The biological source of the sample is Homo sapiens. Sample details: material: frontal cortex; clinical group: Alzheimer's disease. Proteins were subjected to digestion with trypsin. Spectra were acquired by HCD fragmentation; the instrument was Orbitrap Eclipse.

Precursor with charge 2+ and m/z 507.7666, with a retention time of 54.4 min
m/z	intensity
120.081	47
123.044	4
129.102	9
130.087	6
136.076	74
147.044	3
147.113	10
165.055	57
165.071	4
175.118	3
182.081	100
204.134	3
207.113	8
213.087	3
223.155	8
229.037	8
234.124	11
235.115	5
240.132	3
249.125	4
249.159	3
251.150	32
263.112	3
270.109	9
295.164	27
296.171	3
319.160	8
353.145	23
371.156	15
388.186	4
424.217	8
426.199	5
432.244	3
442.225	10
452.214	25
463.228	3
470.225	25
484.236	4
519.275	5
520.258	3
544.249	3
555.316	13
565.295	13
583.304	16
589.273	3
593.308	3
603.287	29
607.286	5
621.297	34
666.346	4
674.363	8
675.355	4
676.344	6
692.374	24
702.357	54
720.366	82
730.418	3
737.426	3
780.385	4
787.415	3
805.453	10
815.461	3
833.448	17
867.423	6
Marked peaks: 182.081 [y1], 295.164 [y2], 251.150 [b2], 463.228 [b4], 621.297 [b6], 720.366 [b7], 833.448 [b8], 603.287 [b6-H2O], 702.357 [b7-H2O], 223.155 [a2], 692.374 [a7], 805.453 [a8], 213.087 [internal PD], 270.109 [internal PDG], 371.156 [internal PDGT], 470.225 [internal PDGTV], 583.304 [internal PDGTVL], 136.076 [Y immonium]
Best hit: LHPDGTVLY
Certainty: very high, 99%
Calculated mass: 1013.5182 Da; Share of listed intensity explained: 60%; Bonds covered: 5 of 8; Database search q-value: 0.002; Precursor neutral mass: 1013.519 Da; Order taken from the database: L1-H2, P3-D4, G5-T6